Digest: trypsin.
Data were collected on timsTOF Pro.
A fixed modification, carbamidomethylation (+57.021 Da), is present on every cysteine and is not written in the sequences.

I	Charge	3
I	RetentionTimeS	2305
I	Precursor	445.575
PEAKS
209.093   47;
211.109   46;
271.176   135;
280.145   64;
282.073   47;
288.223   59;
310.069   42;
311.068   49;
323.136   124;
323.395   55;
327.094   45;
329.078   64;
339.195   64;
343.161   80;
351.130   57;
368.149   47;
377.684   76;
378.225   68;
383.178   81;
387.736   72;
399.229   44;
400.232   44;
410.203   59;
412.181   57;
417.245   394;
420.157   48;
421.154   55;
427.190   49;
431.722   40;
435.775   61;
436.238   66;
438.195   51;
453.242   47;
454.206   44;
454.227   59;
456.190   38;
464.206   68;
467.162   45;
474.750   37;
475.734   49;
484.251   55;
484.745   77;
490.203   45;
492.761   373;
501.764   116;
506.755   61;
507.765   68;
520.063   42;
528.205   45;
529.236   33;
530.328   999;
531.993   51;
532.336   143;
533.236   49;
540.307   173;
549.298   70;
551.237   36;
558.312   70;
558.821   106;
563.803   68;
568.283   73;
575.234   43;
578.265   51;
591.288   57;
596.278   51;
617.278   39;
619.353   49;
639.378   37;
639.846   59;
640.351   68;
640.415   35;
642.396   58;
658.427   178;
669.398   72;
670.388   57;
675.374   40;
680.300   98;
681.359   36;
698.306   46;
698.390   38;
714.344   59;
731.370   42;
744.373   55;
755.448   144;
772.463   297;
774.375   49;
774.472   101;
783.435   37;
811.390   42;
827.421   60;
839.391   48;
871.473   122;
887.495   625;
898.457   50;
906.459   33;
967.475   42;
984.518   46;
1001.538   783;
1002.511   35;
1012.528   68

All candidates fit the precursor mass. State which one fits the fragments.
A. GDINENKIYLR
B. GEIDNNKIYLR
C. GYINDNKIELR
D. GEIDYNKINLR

C
In terms of matched b and y ions, the counts are 1 for A, 1 for B, 6 for C and 0 for D.

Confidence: 0.99
Labelled peaks: y4 530.33, y8 1001.54, y7 887.50, y3 417.25, y8-NH3++ 492.76, y6 772.46, y5 658.43, y6-NH3 755.45, y2-NH3 271.18, int IND 343.16, y9-NH3++ 549.30, y6-NH3++ 378.23, y8-NH3 984.52, y5-H2O 640.42